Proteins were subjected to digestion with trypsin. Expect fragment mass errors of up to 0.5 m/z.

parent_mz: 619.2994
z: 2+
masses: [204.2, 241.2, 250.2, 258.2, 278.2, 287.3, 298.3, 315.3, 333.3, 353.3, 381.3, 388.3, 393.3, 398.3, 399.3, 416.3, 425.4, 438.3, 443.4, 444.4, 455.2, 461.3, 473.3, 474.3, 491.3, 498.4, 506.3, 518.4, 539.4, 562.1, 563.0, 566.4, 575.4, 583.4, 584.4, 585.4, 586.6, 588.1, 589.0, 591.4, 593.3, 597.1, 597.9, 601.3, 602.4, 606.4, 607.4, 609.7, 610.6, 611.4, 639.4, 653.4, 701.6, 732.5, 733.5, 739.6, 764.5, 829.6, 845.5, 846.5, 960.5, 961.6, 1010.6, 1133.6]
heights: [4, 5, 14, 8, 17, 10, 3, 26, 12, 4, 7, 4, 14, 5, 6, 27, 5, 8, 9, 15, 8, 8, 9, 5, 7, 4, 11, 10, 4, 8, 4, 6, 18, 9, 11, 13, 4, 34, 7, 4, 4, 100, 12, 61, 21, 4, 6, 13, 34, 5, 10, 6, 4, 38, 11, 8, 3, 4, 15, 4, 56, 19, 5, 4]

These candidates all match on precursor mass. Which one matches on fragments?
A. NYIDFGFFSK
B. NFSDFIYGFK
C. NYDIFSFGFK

Chosen: C (NYDIFSFGFK).

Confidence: confident, 99%
Assignments:
- 250.2: a2
- 278.2: b2
- 333.3: y3-H2O
- 393.3: b3
- 498.4: y4
- 506.3: b4
- 585.4: y5
- 610.6: p-H2O++
- 653.4: b5
- 732.5: y6
- 733.5: y6 isotope
- 845.5: y7
- 846.5: y7 isotope
- 960.5: y8
- 961.6: y8 isotope